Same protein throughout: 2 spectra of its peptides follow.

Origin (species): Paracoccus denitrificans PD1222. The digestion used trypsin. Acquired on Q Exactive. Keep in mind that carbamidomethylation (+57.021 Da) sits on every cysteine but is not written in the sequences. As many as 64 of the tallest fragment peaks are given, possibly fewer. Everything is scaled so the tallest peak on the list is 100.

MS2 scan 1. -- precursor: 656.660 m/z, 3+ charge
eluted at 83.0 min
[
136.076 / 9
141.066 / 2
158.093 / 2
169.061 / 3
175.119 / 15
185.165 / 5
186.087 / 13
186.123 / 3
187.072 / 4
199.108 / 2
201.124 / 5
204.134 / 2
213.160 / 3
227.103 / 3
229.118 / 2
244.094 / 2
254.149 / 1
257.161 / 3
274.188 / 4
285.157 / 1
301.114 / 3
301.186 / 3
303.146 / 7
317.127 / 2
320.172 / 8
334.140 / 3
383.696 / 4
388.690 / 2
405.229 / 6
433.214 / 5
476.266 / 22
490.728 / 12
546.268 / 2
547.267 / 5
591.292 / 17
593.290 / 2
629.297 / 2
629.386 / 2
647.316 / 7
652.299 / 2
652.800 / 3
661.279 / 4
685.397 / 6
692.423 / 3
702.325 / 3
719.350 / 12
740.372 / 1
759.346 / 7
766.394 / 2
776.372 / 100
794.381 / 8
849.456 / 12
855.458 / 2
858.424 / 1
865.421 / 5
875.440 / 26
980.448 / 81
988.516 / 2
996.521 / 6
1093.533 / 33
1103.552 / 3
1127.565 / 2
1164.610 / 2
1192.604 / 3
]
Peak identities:
- 175.119: y1
- 274.188: y2
- 405.229: y3
- 476.266: y4
- 591.292: y5
- 719.350: y6
- 776.372: y7
- 388.690: y7++
- 875.440: y8
- 988.516: y9
- 1103.552: y10
- 320.172: b2
- 546.268: b4
- 647.316: b5
- 794.381: b6
- 865.421: b7
- 433.214: b7++
- 980.448: b8
- 490.728: b8++
- 1093.533: b9
- 547.267: b9++
- 1192.604: b10
- 158.093: y1-NH3
- 257.161: y2-NH3
- 702.325: y6-NH3
- 759.346: y7-NH3
- 303.146: b2-NH3
- 766.394: a6
- 1164.610: a10
- 185.165: LV-CO internal
- 186.087: GQ internal
- 187.072: AD internal
- 199.108: PE-CO internal
- 201.124: DL-CO internal
- 213.160: LV internal
- 227.103: PE internal
- 229.118: DL internal
- 244.094: QD internal
- 285.157: VGQ internal
- 301.114: GQD internal
- 334.140: FAD internal
- 661.279: PETFAD internal
- 136.076: imm Y
Match: YRPETFADLVGQDAMVR
Probability: 99%
Other possibilities: none in contention

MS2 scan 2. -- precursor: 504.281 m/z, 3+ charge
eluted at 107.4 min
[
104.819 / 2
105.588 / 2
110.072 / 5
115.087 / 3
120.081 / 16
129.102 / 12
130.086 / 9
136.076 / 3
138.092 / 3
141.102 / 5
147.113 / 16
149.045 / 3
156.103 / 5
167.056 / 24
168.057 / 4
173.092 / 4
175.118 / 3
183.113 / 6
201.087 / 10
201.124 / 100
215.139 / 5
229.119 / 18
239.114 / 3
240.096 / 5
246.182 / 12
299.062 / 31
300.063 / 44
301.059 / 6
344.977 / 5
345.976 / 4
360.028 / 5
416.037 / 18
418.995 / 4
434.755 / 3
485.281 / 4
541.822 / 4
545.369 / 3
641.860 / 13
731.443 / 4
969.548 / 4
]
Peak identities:
- 147.113: y1
- 246.182: y2
- 545.369: y5
- 731.443: y6
- 434.755: y7++
- 969.548: y8
- 485.281: y8++
- 541.822: y9++
- 641.860: y11++
- 229.119: b2
- 129.102: y1-H2O
- 130.086: y1-NH3
- 215.139: y4-NH3++
- 201.124: a2
- 173.092: AE-CO internal
- 201.087: AE internal
- 239.114: TH internal
- 110.072: imm H
Match: DLAEITHWVSIVK
Probability: 99%
Other possibilities: none in contention

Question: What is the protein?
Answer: DNA polymerase III subunit gamma/tau (dnaX, A1B872).

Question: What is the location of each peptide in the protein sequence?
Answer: YRPETFADLVGQDAMVR (15-31), DLAEITHWVSIVK (294-306).

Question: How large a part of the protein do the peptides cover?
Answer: They cover 5% of the protein, 30 of its 592 residues.